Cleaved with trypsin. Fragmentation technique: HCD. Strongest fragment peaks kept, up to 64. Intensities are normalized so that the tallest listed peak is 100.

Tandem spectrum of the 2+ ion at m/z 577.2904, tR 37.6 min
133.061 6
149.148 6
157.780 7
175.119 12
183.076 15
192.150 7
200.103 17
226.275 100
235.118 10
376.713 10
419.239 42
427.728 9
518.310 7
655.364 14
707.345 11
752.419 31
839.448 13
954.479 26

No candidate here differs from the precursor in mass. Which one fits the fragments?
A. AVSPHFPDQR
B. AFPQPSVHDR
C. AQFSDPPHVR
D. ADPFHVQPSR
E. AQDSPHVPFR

AQDSPHVPFR, listed as E.

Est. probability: 0.99
Peak annotations:
y1	175.12
y3	419.24
y4	518.31
y5	655.36
y6	752.42
y6++	376.71
y7	839.45
y8	954.48
b2	200.10
b2-NH3	183.08
internal PH	235.12